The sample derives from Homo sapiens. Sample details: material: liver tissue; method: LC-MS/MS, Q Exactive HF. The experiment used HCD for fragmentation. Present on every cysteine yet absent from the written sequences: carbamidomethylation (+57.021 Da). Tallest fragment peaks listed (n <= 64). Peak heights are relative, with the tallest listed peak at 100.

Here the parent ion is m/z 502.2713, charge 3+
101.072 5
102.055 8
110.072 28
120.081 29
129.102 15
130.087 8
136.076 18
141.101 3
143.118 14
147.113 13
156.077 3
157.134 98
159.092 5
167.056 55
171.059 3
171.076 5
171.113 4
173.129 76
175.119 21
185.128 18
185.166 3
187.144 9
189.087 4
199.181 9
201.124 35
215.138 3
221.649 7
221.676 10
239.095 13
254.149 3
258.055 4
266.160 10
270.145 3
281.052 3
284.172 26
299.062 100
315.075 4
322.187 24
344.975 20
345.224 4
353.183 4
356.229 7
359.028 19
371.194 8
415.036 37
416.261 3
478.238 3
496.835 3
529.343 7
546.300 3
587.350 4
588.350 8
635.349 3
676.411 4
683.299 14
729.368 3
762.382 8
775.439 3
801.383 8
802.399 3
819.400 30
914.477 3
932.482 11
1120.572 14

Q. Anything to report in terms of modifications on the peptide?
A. Modifications to report: none.

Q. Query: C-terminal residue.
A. K (lysine).

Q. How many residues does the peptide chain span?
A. Number of residues: 14.

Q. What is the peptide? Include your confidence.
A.
* AISISTLGTDYVHK	0.99

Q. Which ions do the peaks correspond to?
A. y1 at 147.113; y2 at 284.172; y4 at 546.300; y6 at 762.382; y7 at 819.400; y8 at 932.482; y10 at 1120.572; b2 at 185.128; y1-H2O at 129.102; y1-NH3 at 130.087; y2-H2O at 266.160; y7-H2O at 801.383; y8-H2O at 914.477; b3-H2O at 254.149; a2 at 157.134; H immonium at 110.072; Y immonium at 136.076